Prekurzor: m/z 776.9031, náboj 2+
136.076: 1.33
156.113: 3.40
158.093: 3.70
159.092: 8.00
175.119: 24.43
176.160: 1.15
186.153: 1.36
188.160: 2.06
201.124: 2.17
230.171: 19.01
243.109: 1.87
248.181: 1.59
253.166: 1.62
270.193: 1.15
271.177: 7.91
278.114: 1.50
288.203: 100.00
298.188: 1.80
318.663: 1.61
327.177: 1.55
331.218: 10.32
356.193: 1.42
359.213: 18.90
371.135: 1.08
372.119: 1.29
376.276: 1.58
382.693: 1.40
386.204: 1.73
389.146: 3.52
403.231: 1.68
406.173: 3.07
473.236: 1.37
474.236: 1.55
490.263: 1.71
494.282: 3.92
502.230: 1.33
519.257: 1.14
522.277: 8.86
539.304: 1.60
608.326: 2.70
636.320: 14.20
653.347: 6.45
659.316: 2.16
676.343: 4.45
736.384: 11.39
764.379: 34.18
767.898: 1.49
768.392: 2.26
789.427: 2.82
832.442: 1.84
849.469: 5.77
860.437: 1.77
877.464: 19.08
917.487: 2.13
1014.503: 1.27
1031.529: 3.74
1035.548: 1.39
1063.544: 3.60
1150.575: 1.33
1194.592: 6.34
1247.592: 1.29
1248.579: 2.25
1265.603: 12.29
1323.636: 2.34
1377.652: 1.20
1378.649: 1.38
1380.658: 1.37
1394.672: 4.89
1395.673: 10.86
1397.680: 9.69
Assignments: 175.12 (y1 +R), 288.20 (y2 +I), 403.23 (y3 +D), 490.26 (y4 +S), 676.34 (y5 +W), 789.43 (y6 +I), 917.49 (y7 +Q), 1031.53 (y8 +N), 1194.59 (y9 +Y), 359.21 (b1 +(tmt)-E), 522.28 (b2 +Y), 636.32 (b3 +N), 764.38 (b4 +Q), 877.46 (b5 +I), 1063.54 (b6 +W), 1150.58 (b7 +S), 1265.60 (b8 +D), 158.09 (y1-NH3), 270.19 (y2-H2O), 271.18 (y2-NH3), 386.20 (y3-NH3), 473.24 (y4-NH3), 659.32 (y5-NH3), 1014.50 (y8-NH3), 860.44 (b5-NH3), 1247.59 (b8-H2O), 1248.58 (b8-NH3), 331.22 (a1), 494.28 (a2), 608.33 (a3), 736.38 (a4), 849.47 (a5), 1035.55 (a6), 767.90 (precursor-H2O++), 768.39 (precursor-NH3++), 243.11 (int(NQ)), 278.11 (int(YN)), 356.19 (int(NQI)), 371.14 (int(WSD-H2O)), 389.15 (int(WSD)), 406.17 (int(YNQ)), 502.23 (int(IWSD)), 519.26 (int(YNQI)), 136.08 (imm(Y)), 159.09 (imm(W)), 230.17 (intact tag)
Assignment: (tmt)-EYNQIWSDIR
Certainty: secure, 99%
Molecular formula: C67[13C]4H106N17[15N]O21
Theoretical neutral mass: 1551.7884 Da
Mass error: +2.1 ppm
Share of listed intensity explained: 85%
Cleavages seen: 9 of 9
Organism: Drosophila melanogaster

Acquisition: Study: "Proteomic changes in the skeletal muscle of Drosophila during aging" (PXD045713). The sample analysed here came from Drosophila melanogaster. Experimental condition: run type: fraction series; strain: w1118; material: thorax (skeletal muscle), male; mixed conditions: age 1 week and 8 weeks; fraction: 15. The proteins underwent trypsin digestion. Spectra were acquired by HCD fragmentation; the instrument was Orbitrap Fusion.